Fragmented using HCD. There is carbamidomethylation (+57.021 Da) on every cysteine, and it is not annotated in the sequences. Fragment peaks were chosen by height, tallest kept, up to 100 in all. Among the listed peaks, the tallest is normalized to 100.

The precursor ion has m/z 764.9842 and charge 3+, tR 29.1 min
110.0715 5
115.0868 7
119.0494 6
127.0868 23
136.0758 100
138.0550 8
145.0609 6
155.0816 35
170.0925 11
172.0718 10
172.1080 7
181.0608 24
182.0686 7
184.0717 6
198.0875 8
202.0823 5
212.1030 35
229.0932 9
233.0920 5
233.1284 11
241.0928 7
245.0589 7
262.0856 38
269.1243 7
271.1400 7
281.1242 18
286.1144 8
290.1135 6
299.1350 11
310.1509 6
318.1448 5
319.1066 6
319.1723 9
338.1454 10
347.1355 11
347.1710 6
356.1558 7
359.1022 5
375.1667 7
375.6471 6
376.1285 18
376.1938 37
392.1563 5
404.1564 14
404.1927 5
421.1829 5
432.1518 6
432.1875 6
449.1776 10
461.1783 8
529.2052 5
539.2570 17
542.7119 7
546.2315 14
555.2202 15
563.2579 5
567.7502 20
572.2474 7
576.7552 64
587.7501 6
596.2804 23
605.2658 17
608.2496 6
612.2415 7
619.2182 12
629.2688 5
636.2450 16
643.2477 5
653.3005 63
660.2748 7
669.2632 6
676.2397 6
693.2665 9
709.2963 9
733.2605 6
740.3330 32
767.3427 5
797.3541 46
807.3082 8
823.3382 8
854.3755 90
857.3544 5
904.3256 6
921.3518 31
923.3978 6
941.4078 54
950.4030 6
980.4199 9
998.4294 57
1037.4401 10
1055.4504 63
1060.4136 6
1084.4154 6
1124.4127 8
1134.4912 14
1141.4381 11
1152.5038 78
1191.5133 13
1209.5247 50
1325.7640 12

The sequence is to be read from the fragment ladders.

For the precursor at m/z 764.9842 in charge state 3+, the neutral mass is 2291.931 Da.

y ladder, read from the C-terminal end, beginning with water plus a proton (19.018):
y? 319.1723: +300.1545 = unidentified residues
y? 376.1938: +57.0215 = G
y? 539.2570: +163.0632 = Y
y? 596.2804: +57.0234 = G
y? 653.3005: +57.0201 = G
y? 740.3330: +87.0325 = S
y? 797.3541: +57.0211 = G
y? 854.3755: +57.0214 = G
y? 941.4078: +87.0323 = S
y? 998.4294: +57.0216 = G
y? 1055.4504: +57.0210 = G
y? 1152.5038: +97.0534 = P
y? 1209.5247: +57.0209 = G
From the final y ion to the full peptide (MH+): 1083.41 = unidentified residues

b ions read from the N-terminal end; the starting point is a proton (1.007):
b2 262.0856: +261.0783 = perhaps C(+57.02) + T, or M(+15.99) + N (order unknown)
b3 319.1066: +57.0210 = G
b4 376.1285: +57.0219 = G
b6 636.2450: +260.1165 = perhaps L/I + M(+15.99), or P + Y (order unknown)
b7 693.2665: +57.0215 = G
b? 807.3082: +114.0417 = maybe N, or G + G
b? 921.3518: +114.0436 = N
b? 1084.4154: +163.0636 = Y
b? 1141.4381: +57.0227 = G

Combined: [261.0783 Da]GG[260.1165 Da]G[114.0417 Da]NYGPGGSGGSGGYG[300.1545 Da]. These steps give only the mass of each gap.

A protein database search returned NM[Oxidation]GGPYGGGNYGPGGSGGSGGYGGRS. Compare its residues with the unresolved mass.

Gap 261.0783 -> NM[Oxidation] (261.078)
Gap 260.1165 -> PY (260.116)
Gap 114.0417 -> GG (114.043)
Gap 300.1545 -> GRS (300.155)
Peptide mass: 2291.925 Da (calculated).

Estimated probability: 99%
Ion assignments: 319.1723 y3 | 376.1938 y4 | 539.2570 y5 | 596.2804 y6 | 653.3005 y7 | 740.3330 y8 | 797.3541 y9 | 854.3755 y10 | 941.4078 y11 | 998.4294 y12 | 1055.4504 y13 | 1152.5038 y14 | 576.7552 y14(2+) | 1209.5247 y15 | 605.2658 y15(2+) | 262.0856 b2 | 319.1066 b3 | 376.1285 b4 | 636.2450 b6 | 693.2665 b7 | 807.3082 b9 | 921.3518 b10 | 1084.4154 b11 | 1141.4381 b12 | 318.1448 y7-H2O(2+) | 923.3978 y11-H2O | 980.4199 y12-H2O | 1037.4401 y13-H2O | 1134.4912 y14-H2O | 567.7502 y14-H2O(2+) | 1191.5133 y15-H2O | 950.4030 y22-H2O(2+) | 198.0875 b2-CH4SO | 245.0589 b2-NH3 | 359.1022 b4-NH3 | 572.2474 b6-CH4SO | 619.2182 b6-NH3 | 629.2688 b7-CH4SO | 676.2397 b7-NH3 | 733.2605 b8-NH3 | 857.3544 b10-CH4SO | 904.3256 b10-NH3 | 1124.4127 b12-NH3 | 608.2496 a6 | 127.0868 internal-GP-CO | 145.0609 internal-GS | 155.0816 internal-GP | 172.0718 internal-GN | 184.0717 internal-GGS-H2O | 202.0823 internal-GGS | 212.1030 internal-GGP | 229.0932 internal-GGN | 269.1243 internal-GPGG | 286.1144 internal-GGGN | 299.1350 internal-PGGS | 356.1558 internal-PGGSG | 375.1667 internal-GGPY | 392.1563 internal-GGNY | 432.1875 internal-NYGP | 546.2315 internal-PYGGGN | 136.0758 immonium Y